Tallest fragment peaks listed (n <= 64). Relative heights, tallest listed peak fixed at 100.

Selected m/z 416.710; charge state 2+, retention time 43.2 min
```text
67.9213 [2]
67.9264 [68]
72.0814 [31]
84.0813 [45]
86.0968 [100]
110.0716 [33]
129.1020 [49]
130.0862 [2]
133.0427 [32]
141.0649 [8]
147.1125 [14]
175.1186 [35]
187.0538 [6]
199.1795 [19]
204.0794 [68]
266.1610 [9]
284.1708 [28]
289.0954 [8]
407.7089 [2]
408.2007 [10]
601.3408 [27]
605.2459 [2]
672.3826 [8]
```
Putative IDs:
  C[+57.0215]AGFIHK, probability 50%
  C[+57.0215]AGFLHK, probability 50%
Observed mass: 831.405 Da
Identified fragments (best match): 84.0813 is imm K-NH3, 86.0968 is imm L/I, 110.0716 is imm H, 129.1020 is y1-H2O, 130.0862 is y1-NH3, 133.0427 is a1, 147.1125 is y1, 204.0794 is a2, 266.1610 is y2-H2O, 284.1708 is y2, 289.0954 is b3, 601.3408 is y5, 672.3826 is y6

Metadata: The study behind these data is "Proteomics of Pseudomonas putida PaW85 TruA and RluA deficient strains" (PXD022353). The origin of the sample is Pseudomonas putida KT2440. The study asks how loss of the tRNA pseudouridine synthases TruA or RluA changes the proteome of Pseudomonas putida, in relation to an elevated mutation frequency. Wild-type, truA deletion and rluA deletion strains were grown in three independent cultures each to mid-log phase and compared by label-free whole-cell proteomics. Sample conditions: strain: PaW85 (KT2440 isogenic); material: whole cells; genotype: wild type; medium: M9 glucose + casamino acids; time: mid-log phase. The digest was prepared with trypsin. The spectra were recorded on LTQ Orbitrap XL.